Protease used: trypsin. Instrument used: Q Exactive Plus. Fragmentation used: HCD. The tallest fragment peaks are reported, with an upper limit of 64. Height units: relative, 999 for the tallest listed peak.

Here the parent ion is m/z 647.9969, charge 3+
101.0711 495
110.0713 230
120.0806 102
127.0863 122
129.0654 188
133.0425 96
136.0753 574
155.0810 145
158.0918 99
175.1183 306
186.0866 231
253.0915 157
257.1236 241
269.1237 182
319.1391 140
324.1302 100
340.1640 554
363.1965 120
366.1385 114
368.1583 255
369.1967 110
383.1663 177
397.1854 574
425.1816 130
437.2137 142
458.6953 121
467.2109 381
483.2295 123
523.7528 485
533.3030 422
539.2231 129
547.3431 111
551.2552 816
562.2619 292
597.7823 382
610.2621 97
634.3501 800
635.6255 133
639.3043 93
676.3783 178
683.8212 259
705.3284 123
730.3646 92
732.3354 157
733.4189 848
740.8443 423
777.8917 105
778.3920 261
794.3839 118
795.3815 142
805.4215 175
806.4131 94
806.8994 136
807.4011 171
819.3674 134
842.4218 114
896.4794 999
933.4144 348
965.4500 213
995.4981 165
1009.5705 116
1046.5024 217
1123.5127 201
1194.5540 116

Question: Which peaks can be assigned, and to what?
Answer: 175.1183 y1 +R, 363.1965 y3 +ST, 533.3030 y5 +GL, 634.3501 y6 +T, 733.4189 y7 +V, 896.4794 y8 +Y, 1009.5705 y9 +L, 253.0915 b2 +HD, 324.1302 b3 +A, 437.2137 b4 +L, 551.2552 b5 +N, 705.3284 b7 +PG, 819.3674 b8 +N, 933.4144 b9 +N, 467.2109 b9++, 1046.5024 b10 +L, 523.7528 b10++, 158.0918 y1-NH3, 458.6953 b9-NH3++, 127.0863 PG-CO internal, 155.0810 PG internal, 269.1237 NPG internal, 383.1663 NPGN internal, 110.0713 immonium H, 136.0753 immonium Y

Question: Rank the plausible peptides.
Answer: HDALNPGNNLYVTGLSTR - high, 99%